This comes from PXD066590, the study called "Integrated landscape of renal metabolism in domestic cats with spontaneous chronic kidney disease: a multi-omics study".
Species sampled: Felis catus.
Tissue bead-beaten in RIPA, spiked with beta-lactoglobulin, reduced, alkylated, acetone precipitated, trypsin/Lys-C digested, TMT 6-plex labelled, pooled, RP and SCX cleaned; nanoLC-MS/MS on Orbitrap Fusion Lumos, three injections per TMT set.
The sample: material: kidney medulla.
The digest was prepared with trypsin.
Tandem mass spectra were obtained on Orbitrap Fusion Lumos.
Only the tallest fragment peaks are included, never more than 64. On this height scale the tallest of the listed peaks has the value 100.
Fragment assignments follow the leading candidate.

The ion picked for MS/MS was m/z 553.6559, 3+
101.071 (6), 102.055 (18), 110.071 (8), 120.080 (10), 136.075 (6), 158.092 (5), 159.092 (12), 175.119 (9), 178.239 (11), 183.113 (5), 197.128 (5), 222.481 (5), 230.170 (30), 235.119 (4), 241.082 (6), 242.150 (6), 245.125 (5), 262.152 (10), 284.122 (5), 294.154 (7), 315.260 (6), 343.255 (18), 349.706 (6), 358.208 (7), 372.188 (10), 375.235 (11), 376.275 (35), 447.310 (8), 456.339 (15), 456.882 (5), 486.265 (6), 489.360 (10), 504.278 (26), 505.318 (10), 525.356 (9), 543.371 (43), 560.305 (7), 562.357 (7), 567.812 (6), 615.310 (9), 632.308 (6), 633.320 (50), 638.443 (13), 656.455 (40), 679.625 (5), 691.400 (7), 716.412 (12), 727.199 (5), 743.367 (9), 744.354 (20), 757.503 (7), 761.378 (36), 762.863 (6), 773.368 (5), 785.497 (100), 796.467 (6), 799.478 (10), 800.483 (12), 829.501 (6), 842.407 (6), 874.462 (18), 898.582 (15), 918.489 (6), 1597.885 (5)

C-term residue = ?
Arginine, symbol R.

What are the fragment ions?
y1 175.119, y2 262.152, y3 375.235, y4 504.278, y5 633.320, y6 761.378, y7 874.462, b1 343.255, b2 456.339, b3 543.371, b4 656.455, b5 785.497, b6 898.582, y1-NH3 158.092, y2-NH3 245.125, y3-NH3 358.208, y4-H2O 486.265, y5-H2O 615.310, y6-H2O 743.367, y6-NH3 744.354, y6-H2O++ 372.188, b3-H2O 525.356, b4-H2O 638.443, a1 315.260, a5 757.503, int(LQ) 242.150, immonium Q 101.071, immonium E 102.055, cleaved tag 230.170

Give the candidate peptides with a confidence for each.
[+229.1629]-LLSLELQEELSR (prob. 0.99)

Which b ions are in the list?
b1, b2, b3, b4, b5 and b6.

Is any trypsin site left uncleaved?
Zero.